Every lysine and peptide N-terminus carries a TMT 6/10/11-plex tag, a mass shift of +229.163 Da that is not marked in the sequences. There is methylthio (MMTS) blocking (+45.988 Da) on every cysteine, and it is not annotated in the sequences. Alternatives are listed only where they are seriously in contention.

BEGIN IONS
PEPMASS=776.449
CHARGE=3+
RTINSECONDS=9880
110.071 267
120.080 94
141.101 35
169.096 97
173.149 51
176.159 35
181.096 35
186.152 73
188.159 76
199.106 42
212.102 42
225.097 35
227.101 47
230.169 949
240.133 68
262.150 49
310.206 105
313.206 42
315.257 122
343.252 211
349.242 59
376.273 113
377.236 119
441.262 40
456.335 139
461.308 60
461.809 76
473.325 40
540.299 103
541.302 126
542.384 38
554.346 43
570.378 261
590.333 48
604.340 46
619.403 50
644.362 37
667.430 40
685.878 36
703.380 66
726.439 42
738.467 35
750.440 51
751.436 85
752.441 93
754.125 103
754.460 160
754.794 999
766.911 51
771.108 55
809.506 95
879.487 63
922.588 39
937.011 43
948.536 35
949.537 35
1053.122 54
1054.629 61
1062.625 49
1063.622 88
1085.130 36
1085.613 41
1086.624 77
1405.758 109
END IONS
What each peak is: imm. F (120.080); cleaved tag (230.169); PAA internal (240.133); y3++ (310.206); a1 (315.257); b1 (343.252); y1 (376.273); b2 (456.335); a3 (542.384); b3 (570.378); y8++ (590.333); y3 (619.403); b4 (667.430); y10++ (703.380); b5 (738.467); b6 (809.506); y14++ (879.487); b7 (922.588); y10 (1405.758)
Sequence: ILNPAAIPEGQFIDSRK
Certainty: secure, 99%
Modified residues: only the fixed ones; Formula: C100[13C]8H177N25[15N]2O29; Theoretical neutral mass: 2326.3415 Da; Intensity explained: 41%; Bonds covered: 10 of 16; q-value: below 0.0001; Residues whose order the peaks leave open: P8-E9, G10-D14, S15-R16

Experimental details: Species listed for the study: Mus musculus and Rattus norvegicus. The protease here was trypsin. Recorded on Q Exactive HF.